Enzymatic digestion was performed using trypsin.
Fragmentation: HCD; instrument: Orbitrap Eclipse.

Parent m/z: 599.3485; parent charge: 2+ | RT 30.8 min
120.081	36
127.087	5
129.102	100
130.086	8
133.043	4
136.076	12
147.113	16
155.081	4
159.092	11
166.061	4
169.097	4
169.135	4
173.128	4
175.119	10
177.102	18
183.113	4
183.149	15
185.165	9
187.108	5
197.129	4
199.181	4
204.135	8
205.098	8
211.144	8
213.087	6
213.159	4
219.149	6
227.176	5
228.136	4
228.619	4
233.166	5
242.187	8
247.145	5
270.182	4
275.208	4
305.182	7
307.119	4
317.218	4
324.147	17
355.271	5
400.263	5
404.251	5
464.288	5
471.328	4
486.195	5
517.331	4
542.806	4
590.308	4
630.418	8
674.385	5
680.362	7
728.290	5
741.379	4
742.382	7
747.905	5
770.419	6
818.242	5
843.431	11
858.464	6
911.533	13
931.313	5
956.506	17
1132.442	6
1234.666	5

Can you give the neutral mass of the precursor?
(m/z − 1.00728) × 2 = 1196.682 Da.

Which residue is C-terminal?
Lysine, symbol K.

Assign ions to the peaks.
immonium F (120.08), y1-H2O+ (129.10), y1-NH3+ (130.09), immonium Y (136.08), y1+ (147.11), y2-NH3+ (187.11), y2+ (204.14), b2+ (242.19), y3+ (317.22), b3+ (355.27), y4+ (464.29), y9++ (542.81), y6+ (680.36), y7+ (843.43), y8+ (956.51)

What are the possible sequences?
LKLYSEFLGK - 0.99

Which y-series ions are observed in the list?
y1, y2, y3, y4, y6, y7, y8 and y9.

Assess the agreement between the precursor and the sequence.
That is an error of +1.6 ppm, since the calculated m/z is 599.3475.

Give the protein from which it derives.
Glutathione S-transferase Mu 5 (GSTM5, P46439), residues 135 to 144; the same sequence is also encoded elsewhere (other genes: 1).

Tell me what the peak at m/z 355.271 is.
You are looking at b3+ at m/z 355.271, which corresponds to the first 3 residues (LKL), charge 1+.